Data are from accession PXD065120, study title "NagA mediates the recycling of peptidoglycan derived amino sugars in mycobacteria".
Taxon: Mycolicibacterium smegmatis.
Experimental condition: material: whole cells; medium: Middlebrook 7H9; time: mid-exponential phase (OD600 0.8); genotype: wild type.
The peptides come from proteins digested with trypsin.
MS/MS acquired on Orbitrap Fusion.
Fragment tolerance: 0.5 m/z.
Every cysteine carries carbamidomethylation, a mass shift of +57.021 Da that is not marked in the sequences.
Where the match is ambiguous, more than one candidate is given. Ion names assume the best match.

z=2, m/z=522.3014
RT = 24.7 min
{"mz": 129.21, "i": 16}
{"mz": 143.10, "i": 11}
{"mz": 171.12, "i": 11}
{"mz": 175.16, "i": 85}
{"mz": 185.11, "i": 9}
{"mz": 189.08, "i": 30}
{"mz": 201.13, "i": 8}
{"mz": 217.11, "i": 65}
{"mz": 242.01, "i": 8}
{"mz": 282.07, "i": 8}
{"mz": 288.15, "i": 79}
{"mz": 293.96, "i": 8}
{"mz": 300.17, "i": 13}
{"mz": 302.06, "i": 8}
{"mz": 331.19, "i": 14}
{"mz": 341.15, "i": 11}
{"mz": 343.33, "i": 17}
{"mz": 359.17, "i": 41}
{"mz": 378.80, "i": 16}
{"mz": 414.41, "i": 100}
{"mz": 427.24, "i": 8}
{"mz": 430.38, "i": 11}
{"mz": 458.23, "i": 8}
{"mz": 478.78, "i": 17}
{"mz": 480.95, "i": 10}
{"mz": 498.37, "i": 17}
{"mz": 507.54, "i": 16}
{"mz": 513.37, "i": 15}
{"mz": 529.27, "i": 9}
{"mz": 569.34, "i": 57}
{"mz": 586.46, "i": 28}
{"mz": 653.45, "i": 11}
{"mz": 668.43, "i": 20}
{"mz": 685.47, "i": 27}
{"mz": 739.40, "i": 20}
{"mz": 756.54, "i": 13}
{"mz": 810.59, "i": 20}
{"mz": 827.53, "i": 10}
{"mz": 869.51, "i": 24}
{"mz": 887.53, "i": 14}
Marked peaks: y1 +R (175.16) | y5 (586.46) | y5(2+) (293.96) | y6 +V (685.47) | y6(2+) (343.33) | y7 +A (756.54) | y7(2+) (378.80) | y8 +A (827.53) | y8(2+) (414.41) | y9(2+) +E (478.78) | b2 +SE (217.11) | b3 +A (288.15) | b4 +A (359.17) | b5 +V (458.23) | b6 +A (529.27) | b9 +ALR (869.51) | y3-17 (427.24) | y4-17 (498.37) | y5-17 (569.34) | y6-17 (668.43) | b4-18 (341.15) | a2 (189.08) | y2 or a4 (331.19) | prec-18(2+) (513.37)
Peptide: SEAAVAALRR, almost certain, 99%
Mods: none
Molecular formula: C43H78N16O14
Monoisotopic mass: 1042.5883 Da
Intensity explained: 79%
Bonds covered: 7 of 9
From protein: SalK (MSMEG_3253, A0QXC6)
Organism: Mycolicibacterium smegmatis
Observed mass: 1042.588 Da